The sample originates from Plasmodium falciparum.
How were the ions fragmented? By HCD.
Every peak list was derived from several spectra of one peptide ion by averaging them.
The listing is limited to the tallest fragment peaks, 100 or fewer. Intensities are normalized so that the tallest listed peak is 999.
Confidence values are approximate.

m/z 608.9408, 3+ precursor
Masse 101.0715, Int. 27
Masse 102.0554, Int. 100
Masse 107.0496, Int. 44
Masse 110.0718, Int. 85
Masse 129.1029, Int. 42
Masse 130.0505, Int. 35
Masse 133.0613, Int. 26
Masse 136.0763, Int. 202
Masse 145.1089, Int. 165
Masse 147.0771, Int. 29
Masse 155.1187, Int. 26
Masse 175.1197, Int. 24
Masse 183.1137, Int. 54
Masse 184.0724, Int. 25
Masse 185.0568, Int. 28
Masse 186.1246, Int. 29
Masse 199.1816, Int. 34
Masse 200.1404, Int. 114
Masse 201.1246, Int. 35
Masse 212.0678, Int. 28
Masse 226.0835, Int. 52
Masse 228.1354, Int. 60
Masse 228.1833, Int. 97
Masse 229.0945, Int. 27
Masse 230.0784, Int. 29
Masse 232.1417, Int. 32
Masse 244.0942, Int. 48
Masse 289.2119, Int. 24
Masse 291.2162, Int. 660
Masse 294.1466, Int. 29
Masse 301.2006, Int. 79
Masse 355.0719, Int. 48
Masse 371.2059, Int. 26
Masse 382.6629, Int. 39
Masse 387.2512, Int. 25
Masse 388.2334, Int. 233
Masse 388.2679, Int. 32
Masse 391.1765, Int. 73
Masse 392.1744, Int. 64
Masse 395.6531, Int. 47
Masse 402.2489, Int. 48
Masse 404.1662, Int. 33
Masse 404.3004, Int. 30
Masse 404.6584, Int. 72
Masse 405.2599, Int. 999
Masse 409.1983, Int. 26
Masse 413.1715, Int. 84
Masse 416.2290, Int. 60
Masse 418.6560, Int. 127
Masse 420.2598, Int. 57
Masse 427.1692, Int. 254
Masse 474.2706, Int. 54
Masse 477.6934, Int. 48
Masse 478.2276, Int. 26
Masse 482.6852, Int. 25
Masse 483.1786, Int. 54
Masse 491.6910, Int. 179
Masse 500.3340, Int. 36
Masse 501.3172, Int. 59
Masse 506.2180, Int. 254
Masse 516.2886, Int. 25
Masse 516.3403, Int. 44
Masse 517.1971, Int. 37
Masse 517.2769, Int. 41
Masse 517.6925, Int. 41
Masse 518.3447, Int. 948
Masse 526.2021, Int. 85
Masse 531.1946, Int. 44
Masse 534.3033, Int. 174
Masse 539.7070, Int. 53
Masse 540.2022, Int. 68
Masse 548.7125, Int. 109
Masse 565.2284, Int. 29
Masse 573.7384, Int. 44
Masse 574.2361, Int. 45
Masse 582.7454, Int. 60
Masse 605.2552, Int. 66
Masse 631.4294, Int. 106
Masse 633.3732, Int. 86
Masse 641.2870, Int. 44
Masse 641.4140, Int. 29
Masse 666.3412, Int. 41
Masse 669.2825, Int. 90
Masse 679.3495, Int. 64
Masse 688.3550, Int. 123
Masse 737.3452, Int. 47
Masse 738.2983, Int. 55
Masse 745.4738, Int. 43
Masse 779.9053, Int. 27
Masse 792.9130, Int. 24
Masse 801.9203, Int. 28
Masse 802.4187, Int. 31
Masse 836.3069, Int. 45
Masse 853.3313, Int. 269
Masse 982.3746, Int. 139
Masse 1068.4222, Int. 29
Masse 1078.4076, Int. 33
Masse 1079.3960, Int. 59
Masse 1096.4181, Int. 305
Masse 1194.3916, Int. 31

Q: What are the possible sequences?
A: [+144.1021]-SC[+57.0215]NYS[+79.9663]DENILNK[+144.1021]
ID confidence: confident, 99%

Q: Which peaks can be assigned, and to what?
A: y2 405.2599, y3 518.3447, y1 291.2162, b8-H3PO4 1096.4181, b6-H3PO4 853.3313, b3 506.2180, y2-NH3 388.2334, Y immonium 136.0763, cleaved tag 145.1089, b7-H3PO4 982.3746, internal NI-CO 200.1404, y4 631.4294, E immonium 102.0554, b4 669.2825, b2 392.1744, internal NI 228.1354, y3-NH3 501.3172, b5-H3PO4 738.2983, internal EN-H2O 226.0835, internal EN 244.0942, a4 641.2870, y5 745.4738, y3-H2O 500.3340, b1 232.1417, b8 1194.3916, a3 478.2276, y2-H2O 387.2512